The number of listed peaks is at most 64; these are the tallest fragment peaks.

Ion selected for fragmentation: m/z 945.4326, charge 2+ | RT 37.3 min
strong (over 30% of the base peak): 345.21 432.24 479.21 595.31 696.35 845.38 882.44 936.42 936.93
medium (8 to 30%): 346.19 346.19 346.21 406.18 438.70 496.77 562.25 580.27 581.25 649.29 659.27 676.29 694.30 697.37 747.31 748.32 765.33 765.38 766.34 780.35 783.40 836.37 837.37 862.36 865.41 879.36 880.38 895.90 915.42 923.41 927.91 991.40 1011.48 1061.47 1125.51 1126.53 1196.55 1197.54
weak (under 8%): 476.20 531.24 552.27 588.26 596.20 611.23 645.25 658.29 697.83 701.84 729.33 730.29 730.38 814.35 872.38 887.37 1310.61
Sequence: VTYDTNANEWTYSPTK, near certain, 99%
Formula: C84H120N20O30
Mass error: +1.4 ppm
Cleavages seen: 12 of 15
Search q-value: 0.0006
Neutral mass: 1888.851 Da
Residues the ladder does not order: Y3-D4, P14-K16
Marked peaks: 936.93 parent-NH3++ | 432.24 y4 | 845.38 y14++ | 696.35 y6 | 345.21 y3 | 595.31 y5 | 936.42 parent-H2O++ | 882.44 y7 | 479.21 b4 | 748.32 b7-NH3 | 895.90 y15++ | 580.27 b5 | 1011.48 y8 | 694.30 b6 | 676.29 b6-H2O | 765.33 b7 | 991.40 b9-NH3 | 562.25 b5-H2O | 1125.51 y9 | 865.41 y7-NH3 | 836.37 y14-H2O++ | 862.36 b8-NH3 | 1196.55 y10 | 1310.61 y11 | 887.37 y15-NH3++ | 697.83 y12-NH3++

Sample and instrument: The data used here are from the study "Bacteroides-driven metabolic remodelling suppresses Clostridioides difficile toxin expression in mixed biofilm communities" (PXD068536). Organism: Phocaeicola dorei CL02T00C15. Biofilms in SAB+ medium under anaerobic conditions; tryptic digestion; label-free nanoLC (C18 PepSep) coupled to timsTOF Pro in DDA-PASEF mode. The sample: strain: CL02T00C15; medium: SAB+ broth. Digest: trypsin. Tandem mass spectra were obtained on timsTOF Pro.